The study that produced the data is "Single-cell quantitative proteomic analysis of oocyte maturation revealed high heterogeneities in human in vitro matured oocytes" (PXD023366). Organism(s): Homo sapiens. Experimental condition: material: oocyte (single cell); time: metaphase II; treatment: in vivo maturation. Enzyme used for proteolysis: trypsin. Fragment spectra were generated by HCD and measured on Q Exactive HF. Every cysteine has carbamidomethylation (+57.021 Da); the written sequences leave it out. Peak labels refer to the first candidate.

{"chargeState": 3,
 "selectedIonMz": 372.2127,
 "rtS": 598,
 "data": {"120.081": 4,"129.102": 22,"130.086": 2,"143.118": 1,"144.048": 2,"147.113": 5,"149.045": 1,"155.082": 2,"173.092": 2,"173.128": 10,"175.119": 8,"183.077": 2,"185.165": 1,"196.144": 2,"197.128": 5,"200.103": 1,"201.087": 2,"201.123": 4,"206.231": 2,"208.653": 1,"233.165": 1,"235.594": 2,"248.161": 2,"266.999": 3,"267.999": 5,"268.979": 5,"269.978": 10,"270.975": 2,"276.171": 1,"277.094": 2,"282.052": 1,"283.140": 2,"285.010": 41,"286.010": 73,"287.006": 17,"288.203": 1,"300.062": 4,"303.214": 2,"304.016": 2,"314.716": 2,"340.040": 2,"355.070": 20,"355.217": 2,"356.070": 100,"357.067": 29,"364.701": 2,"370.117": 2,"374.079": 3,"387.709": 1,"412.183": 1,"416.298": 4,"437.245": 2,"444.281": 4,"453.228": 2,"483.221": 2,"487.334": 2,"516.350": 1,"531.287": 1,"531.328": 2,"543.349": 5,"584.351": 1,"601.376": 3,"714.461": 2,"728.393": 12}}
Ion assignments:
y1+: 147.113
y2+: 303.214
y3+: 416.298
y3++: 208.653
y4+: 531.328
y6++: 387.709
y7++: 437.245
y1-H2O+: 129.102
y1-NH3+: 130.086
Peptide: QLVNEDLRK
Estimated probability: 0.90
Precursor error: +1.8 ppm
Bond coverage: 6 of 8
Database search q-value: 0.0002
Source protein: ATPase family AAA domain-containing protein 3C (ATAD3C, Q5T2N8)
Organism: Homo sapiens
Measured neutral mass: 1113.616 Da